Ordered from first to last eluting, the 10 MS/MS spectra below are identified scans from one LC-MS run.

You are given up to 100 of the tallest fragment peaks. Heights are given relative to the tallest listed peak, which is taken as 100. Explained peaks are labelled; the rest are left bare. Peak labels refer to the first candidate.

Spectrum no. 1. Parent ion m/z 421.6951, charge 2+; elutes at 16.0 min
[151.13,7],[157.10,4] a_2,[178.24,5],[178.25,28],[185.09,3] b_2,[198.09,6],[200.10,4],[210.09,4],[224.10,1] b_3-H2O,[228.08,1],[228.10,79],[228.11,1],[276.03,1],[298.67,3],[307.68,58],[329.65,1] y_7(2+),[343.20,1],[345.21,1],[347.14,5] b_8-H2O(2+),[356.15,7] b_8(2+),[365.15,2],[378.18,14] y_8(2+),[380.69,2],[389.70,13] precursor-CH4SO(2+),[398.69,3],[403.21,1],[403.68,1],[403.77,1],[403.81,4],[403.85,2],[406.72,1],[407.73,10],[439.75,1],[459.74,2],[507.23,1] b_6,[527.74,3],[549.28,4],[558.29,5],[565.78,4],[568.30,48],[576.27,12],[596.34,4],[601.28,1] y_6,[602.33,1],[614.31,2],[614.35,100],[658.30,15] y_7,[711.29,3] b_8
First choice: SPGGAHGM[Oxidation]L
Confidence in the match: 90%
Close rivals: none

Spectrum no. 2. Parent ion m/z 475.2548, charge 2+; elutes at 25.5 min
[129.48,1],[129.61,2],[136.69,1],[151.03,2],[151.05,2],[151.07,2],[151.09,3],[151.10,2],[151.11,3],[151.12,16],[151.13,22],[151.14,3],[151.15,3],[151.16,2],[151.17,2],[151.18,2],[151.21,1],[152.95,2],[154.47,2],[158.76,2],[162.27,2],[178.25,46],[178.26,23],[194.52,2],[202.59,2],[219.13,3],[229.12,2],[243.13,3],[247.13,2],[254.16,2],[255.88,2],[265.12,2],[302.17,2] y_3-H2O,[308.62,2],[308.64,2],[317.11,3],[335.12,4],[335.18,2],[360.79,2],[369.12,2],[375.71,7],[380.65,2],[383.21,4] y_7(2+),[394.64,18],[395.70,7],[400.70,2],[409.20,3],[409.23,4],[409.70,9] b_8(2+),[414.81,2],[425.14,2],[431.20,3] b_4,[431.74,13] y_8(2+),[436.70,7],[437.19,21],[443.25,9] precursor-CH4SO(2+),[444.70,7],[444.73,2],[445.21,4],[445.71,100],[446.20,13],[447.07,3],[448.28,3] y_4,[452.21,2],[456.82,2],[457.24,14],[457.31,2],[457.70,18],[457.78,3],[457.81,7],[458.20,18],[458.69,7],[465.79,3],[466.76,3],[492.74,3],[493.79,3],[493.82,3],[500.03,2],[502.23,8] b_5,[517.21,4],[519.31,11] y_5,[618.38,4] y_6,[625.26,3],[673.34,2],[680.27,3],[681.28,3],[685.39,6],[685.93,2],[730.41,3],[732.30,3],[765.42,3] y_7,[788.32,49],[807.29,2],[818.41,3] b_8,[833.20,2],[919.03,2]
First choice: SPM[Oxidation]VAKSTL
Confidence in the match: 90%
Close rivals: none

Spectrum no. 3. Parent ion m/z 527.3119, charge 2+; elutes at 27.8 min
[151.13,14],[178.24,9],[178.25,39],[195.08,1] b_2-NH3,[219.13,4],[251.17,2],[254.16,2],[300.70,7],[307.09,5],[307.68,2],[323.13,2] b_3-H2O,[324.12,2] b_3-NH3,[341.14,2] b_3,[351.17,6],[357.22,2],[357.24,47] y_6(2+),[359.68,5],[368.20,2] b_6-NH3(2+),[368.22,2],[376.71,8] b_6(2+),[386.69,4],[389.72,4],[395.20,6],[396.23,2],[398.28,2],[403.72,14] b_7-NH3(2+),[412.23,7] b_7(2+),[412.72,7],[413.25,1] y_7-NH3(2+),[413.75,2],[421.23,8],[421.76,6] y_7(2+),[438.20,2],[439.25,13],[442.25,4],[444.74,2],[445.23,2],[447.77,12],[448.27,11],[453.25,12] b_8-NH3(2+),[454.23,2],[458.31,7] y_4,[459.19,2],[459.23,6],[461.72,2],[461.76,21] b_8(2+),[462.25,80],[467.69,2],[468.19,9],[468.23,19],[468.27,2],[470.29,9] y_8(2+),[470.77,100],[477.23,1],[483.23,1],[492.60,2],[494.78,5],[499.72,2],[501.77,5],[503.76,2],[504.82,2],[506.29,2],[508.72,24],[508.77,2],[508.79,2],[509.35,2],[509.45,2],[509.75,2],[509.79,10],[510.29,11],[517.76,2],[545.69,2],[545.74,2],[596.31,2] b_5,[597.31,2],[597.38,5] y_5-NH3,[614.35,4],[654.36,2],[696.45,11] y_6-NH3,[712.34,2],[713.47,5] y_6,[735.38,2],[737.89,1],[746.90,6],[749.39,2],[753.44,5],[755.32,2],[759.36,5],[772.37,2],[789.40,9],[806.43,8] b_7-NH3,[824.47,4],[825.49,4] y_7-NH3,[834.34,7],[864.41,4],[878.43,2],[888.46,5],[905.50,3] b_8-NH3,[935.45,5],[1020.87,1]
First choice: NPEVRRAVL
Confidence in the match: 99%
Close rivals: none

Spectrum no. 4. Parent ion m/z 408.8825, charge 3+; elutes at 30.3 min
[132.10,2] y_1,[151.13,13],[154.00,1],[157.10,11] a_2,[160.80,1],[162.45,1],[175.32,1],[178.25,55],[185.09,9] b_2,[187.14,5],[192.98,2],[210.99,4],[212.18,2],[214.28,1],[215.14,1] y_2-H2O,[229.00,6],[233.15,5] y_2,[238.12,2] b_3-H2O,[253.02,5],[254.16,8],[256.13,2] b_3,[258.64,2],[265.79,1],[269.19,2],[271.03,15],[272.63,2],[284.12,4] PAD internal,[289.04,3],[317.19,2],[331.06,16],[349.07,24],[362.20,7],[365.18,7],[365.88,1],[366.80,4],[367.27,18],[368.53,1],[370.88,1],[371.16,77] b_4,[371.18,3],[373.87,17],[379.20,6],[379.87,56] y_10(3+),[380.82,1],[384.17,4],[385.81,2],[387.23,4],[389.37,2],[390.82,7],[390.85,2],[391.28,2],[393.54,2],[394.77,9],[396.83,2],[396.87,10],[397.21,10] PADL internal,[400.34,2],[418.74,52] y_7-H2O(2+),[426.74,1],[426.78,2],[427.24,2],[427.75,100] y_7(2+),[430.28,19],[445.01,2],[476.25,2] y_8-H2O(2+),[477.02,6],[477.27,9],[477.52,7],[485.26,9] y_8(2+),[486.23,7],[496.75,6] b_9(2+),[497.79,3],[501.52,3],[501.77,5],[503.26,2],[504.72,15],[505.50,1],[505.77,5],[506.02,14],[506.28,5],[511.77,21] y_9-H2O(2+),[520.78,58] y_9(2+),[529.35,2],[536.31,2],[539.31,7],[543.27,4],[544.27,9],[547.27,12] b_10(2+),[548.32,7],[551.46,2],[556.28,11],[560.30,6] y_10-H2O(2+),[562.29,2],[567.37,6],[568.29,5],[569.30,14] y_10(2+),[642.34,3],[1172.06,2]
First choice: SPADLRTNHTL
Confidence in the match: 99%
Close rivals: none

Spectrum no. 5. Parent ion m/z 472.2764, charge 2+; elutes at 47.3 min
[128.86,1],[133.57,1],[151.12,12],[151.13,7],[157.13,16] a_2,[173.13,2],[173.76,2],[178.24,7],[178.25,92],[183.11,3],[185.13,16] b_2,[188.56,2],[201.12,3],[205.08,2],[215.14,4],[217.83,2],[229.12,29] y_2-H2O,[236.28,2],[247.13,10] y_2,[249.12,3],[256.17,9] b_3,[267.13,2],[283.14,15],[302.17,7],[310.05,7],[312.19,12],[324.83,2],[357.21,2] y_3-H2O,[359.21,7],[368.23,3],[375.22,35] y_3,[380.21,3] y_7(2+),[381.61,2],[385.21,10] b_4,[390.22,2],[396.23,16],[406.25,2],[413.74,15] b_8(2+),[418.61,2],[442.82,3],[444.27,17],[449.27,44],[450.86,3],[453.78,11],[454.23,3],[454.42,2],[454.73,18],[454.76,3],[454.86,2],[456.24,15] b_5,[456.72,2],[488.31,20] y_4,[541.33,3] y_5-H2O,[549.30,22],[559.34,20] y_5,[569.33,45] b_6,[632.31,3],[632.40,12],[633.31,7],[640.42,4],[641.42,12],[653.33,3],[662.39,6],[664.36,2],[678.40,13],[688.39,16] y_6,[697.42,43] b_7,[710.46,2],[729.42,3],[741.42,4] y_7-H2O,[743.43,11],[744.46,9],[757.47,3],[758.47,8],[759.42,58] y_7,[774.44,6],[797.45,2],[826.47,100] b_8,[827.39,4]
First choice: ALAEALKEV
Confidence in the match: 99%
Close rivals: none

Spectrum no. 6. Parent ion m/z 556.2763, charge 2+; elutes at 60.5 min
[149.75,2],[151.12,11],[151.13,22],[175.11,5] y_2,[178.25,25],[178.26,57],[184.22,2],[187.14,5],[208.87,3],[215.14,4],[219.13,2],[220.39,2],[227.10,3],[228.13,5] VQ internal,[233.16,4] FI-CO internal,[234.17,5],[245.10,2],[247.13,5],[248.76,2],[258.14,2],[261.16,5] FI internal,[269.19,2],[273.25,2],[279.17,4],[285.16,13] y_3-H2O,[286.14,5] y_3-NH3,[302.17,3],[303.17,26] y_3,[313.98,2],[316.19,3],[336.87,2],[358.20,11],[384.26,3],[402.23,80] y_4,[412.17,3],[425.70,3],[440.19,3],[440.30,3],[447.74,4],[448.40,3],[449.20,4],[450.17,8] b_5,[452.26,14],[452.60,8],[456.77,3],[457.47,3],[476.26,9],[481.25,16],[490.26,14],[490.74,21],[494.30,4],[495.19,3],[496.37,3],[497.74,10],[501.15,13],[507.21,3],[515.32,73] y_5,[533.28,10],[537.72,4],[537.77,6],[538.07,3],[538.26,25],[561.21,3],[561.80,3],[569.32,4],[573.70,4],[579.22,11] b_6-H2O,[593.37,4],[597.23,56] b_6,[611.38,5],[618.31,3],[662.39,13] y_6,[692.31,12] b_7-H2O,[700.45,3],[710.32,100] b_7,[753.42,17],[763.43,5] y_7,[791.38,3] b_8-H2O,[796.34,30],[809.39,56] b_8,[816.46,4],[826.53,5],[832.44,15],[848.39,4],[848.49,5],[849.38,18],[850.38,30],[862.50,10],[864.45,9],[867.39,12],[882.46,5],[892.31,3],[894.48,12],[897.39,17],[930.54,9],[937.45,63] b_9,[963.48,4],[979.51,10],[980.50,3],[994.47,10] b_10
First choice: GM[Oxidation]GSTFIVQGV
Confidence in the match: 99%
Close rivals: none

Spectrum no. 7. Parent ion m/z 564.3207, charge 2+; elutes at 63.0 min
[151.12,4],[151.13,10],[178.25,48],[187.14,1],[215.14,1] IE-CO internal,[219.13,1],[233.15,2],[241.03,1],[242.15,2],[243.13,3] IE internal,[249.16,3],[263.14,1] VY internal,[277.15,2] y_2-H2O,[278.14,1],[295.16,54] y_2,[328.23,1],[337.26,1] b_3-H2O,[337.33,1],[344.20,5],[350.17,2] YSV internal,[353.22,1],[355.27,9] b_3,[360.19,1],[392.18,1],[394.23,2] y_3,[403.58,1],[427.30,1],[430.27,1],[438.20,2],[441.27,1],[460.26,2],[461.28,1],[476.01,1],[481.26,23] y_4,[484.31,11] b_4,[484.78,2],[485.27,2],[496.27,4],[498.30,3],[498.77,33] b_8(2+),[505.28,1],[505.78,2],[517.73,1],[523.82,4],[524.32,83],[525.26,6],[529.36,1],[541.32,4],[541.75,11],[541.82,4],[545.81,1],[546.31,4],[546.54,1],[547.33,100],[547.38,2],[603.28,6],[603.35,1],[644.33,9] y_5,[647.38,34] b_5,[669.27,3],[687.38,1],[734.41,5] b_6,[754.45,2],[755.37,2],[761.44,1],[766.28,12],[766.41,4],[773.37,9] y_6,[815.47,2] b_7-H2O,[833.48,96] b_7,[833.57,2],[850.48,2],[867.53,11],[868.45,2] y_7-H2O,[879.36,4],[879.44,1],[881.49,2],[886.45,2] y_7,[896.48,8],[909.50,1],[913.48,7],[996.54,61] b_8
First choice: KIIEYSVYL
Confidence in the match: 99%
Close rivals: none

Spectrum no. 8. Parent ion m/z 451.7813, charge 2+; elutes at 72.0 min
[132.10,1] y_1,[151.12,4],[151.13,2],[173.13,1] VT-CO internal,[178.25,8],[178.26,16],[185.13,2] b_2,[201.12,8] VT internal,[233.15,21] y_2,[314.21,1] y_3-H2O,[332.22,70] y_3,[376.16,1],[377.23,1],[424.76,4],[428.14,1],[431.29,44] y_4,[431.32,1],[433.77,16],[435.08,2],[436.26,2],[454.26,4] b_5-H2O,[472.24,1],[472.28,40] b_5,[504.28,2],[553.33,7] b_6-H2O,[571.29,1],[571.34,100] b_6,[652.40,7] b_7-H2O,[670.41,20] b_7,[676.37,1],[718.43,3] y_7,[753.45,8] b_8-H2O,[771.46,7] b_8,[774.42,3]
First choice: ALTSVVVTL
Confidence in the match: 98%
Close rivals: none

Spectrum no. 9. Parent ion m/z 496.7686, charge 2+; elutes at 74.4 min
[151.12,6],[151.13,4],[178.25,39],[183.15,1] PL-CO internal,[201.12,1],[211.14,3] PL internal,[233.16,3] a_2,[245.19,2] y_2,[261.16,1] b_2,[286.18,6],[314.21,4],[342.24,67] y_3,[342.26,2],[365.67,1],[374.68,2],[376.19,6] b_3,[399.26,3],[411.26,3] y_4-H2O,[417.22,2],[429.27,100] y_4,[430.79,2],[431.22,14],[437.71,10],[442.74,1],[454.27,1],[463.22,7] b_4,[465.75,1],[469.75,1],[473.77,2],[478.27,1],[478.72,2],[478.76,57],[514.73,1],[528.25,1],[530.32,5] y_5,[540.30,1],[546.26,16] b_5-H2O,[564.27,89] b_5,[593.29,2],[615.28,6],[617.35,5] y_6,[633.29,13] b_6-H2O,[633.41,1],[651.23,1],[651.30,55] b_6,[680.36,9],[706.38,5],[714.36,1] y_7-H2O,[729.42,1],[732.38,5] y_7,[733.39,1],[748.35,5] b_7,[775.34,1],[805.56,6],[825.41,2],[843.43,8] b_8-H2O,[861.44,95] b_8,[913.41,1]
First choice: FLDSTSPLL
Confidence in the match: 99%
Close rivals: none

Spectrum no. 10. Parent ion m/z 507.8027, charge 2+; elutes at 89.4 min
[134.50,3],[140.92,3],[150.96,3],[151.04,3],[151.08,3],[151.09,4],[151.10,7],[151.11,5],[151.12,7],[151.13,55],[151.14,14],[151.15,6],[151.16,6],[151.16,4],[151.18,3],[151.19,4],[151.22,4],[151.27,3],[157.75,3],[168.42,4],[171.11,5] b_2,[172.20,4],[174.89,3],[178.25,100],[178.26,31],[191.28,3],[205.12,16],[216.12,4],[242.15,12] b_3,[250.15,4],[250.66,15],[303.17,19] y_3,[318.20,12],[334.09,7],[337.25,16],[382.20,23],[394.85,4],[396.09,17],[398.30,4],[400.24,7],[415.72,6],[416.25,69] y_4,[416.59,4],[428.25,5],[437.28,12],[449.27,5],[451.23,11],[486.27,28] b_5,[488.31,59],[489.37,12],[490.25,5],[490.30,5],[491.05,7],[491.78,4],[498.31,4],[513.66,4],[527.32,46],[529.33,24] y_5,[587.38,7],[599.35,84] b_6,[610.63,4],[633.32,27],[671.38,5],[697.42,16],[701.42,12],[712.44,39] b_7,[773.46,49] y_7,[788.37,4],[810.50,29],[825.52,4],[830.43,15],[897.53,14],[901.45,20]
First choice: GLAPFLLNAV
Confidence in the match: 99%
Close rivals: none

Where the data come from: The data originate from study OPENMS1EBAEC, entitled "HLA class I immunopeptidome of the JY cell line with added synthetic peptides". Species: Homo sapiens. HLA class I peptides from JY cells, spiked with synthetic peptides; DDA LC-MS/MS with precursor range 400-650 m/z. Digestion enzyme: none used. Acquired with CID fragmentation.